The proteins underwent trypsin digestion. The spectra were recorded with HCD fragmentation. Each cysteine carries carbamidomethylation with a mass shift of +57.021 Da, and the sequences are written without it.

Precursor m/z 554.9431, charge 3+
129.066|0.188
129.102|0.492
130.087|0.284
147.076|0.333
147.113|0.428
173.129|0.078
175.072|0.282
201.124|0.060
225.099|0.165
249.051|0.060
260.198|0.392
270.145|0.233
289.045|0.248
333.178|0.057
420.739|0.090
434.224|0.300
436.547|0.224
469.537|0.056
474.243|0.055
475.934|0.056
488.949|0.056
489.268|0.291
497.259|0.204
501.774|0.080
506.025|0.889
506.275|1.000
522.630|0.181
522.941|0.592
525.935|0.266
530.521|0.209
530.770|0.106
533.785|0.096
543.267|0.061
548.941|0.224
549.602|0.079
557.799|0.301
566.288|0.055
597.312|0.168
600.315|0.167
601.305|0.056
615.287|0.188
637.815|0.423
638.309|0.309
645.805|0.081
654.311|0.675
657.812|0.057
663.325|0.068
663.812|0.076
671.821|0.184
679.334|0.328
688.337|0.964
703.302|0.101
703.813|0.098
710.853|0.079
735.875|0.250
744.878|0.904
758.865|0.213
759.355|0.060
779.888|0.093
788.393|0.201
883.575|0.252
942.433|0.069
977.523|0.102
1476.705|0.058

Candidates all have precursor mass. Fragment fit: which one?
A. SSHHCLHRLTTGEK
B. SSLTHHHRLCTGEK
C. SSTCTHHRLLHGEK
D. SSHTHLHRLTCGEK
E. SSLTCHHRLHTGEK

Chosen: E (SSLTCHHRLHTGEK). Per candidate, the matched b and y ions number 8 for A, 10 for B, 6 for C, 7 for D and 13 for E.

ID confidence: 0.99
Marked peaks: y1 at 147.11, y3 at 333.18, y4 at 434.22, y7 2+ at 420.74, y8 at 977.52, y8 2+ at 489.27, y9 2+ at 557.80, y10 2+ at 637.82, y11 2+ at 688.34, y12 2+ at 744.88, y13 2+ at 788.39, y13 3+ at 525.94, b2 at 175.07, b13 2+ at 758.87, y1-H2O at 129.10, y1-NH3 at 130.09, y11-H2O 2+ at 679.33, y12-H2O 2+ at 735.88, y13-NH3 2+ at 779.89, b3-H2O at 270.15, a2 at 147.08, p-H2O 3+ at 548.94, internal SL-CO at 173.13, internal SL at 201.12